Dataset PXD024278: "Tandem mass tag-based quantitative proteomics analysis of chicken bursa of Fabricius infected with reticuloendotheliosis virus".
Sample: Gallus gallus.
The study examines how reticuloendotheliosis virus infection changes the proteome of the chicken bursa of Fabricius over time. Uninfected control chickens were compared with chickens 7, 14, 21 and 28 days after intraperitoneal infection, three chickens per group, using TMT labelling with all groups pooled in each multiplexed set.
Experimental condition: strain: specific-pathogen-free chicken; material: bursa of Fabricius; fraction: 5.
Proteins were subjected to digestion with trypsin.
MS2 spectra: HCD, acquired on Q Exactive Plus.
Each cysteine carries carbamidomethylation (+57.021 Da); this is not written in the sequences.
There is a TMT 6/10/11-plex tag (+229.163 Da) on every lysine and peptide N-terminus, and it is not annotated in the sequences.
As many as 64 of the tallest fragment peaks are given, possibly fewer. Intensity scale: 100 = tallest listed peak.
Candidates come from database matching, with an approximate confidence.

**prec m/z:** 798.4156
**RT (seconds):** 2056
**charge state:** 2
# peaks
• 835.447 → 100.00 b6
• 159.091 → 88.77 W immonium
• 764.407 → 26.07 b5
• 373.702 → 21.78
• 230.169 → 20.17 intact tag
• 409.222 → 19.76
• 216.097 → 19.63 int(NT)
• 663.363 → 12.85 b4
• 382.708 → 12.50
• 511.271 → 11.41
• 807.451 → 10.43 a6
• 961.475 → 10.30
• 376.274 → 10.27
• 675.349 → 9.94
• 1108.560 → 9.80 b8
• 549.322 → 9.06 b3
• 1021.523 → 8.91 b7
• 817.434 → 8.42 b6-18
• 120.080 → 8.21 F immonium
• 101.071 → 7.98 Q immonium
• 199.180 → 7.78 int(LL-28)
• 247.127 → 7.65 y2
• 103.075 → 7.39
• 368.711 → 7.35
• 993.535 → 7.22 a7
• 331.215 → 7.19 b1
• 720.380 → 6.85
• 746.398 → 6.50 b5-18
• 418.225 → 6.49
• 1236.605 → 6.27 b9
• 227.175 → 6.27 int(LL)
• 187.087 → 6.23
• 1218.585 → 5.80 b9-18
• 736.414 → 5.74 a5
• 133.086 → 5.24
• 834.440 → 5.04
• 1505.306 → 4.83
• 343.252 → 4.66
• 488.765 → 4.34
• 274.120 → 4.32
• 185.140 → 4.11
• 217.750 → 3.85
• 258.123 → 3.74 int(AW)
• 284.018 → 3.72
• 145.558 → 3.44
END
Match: TFANTAWSQLLD - confident
Modified residues: only the fixed ones | Calculated monoisotopic mass: 1594.8194 Da | Error: -1.7 ppm | Intensity explained: 69% | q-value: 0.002 | From protein: Peptide deformylase (A0A3Q3AMM4) | Organism: Gallus gallus